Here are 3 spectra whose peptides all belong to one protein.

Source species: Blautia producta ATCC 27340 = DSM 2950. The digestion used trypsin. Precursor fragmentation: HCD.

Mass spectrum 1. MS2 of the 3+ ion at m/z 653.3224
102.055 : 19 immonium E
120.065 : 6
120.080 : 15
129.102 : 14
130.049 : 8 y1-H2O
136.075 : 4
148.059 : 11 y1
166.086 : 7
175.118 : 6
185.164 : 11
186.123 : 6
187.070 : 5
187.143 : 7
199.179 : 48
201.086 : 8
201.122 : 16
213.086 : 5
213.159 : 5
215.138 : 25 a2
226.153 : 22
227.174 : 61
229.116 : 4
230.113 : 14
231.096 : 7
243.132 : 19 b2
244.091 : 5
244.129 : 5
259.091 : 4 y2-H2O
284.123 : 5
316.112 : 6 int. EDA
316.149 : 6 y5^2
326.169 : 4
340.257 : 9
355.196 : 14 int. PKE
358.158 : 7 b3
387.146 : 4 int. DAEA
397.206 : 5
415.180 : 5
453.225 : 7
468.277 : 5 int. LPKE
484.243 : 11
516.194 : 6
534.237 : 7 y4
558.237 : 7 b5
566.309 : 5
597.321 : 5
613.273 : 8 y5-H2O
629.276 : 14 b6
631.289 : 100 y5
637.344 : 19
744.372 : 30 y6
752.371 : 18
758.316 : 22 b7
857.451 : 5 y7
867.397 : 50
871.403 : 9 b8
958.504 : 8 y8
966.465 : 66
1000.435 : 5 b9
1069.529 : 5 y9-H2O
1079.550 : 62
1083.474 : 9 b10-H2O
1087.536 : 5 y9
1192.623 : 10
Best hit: LEDAEAELETLLPKEEE 99%
Looks chimeric with: ILIVDDALFMR (2+, m/z 653.37): y1 175.12, b2 227.17, b3 340.26, y3 453.23, y4 566.31, y5 637.34, y6 752.37, y7 867.40, y8 966.47, y9 1079.55

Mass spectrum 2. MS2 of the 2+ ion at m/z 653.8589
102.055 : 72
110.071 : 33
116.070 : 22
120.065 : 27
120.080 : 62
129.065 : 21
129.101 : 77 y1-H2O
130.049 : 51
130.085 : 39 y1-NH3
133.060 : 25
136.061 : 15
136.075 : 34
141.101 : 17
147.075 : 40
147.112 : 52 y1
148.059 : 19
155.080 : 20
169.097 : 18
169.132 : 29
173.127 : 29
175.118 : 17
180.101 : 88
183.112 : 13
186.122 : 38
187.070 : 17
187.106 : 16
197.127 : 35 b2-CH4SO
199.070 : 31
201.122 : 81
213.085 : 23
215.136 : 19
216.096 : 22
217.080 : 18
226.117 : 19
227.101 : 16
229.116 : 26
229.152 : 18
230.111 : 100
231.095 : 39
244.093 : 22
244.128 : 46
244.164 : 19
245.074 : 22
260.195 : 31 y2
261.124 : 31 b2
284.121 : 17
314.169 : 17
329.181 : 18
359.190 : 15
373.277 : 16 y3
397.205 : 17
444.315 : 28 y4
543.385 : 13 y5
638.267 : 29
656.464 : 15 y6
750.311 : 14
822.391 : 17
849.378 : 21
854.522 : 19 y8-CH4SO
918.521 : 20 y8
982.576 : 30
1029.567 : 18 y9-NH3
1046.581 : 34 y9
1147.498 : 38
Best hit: LM[Oxidation]QDM[Oxidation]LVAILK 99%

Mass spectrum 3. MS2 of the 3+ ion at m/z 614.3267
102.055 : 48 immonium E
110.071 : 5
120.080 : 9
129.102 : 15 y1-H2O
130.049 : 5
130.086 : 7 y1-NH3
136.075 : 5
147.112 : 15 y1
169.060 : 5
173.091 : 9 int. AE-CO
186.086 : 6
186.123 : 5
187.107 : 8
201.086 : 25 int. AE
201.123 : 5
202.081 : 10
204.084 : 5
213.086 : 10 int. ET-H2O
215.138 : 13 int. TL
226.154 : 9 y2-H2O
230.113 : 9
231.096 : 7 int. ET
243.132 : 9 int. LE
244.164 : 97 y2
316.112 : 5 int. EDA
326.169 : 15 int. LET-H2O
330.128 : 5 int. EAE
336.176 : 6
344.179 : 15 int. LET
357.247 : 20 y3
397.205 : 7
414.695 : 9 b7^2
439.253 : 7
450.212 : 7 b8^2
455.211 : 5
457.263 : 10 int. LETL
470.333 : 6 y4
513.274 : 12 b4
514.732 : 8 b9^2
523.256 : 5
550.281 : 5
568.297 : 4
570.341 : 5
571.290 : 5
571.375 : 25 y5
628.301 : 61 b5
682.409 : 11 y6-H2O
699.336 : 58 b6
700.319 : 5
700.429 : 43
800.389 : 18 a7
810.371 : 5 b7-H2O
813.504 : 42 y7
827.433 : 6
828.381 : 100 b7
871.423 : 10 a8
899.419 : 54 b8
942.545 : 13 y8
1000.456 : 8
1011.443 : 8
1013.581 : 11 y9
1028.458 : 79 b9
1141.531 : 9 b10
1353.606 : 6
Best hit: NRLEDAEAELETLLPK 99%

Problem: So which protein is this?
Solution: Uncharacterized protein (GXM18_17650, A0ABX6JER7).

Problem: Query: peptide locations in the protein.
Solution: LMQDMLVAILK (63-73), NRLEDAEAELETLLPK (74-89), LEDAEAELETLLPKEEE (76-92).

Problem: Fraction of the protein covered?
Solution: Sequence coverage is 33% (30 of 92 residues).